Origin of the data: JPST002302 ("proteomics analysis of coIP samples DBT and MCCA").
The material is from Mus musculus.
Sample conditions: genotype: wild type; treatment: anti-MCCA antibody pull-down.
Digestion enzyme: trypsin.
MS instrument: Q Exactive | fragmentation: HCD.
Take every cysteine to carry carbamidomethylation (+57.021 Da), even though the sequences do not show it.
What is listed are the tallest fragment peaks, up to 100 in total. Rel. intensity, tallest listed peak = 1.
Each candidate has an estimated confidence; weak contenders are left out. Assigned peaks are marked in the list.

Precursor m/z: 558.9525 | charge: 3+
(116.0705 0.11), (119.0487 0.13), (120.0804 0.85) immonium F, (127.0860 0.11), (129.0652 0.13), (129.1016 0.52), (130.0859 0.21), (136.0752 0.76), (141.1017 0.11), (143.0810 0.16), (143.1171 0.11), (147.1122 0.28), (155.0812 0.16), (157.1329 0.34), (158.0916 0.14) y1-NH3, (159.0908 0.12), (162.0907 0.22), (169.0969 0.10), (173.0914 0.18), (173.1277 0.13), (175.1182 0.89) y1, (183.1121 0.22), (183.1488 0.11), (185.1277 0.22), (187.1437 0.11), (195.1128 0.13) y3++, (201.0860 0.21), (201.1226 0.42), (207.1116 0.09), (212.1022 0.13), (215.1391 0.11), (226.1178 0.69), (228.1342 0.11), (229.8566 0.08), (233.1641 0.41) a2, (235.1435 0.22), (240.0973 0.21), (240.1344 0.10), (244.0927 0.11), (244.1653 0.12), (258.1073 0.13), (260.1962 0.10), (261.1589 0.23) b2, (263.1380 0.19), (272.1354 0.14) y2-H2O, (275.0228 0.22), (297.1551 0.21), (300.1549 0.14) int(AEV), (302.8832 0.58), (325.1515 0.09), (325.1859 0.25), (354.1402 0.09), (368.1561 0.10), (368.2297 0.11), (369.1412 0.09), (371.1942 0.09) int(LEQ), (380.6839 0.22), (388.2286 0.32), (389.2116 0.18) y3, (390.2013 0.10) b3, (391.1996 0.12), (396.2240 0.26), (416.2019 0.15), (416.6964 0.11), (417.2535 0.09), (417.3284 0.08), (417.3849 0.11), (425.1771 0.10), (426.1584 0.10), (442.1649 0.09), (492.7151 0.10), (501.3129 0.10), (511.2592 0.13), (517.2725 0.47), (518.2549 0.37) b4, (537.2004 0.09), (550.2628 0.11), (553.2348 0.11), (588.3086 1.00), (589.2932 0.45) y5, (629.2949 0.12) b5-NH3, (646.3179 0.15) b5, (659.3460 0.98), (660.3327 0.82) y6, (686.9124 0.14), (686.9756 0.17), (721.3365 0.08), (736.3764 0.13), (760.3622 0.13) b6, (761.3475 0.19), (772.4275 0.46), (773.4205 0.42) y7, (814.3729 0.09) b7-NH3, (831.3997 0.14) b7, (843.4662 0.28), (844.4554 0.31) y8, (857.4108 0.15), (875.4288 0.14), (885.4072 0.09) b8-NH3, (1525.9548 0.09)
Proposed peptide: FLEQQNAALAAEVN[Deamidated]R
Estimated probability: 25%
Alternative assignments: FLEQQNAALAAEVNR at M+1, 25%; FLEQQN[Deamidated]AALAAEVNR, 10%
Precursor neutral mass: 1673.836 Da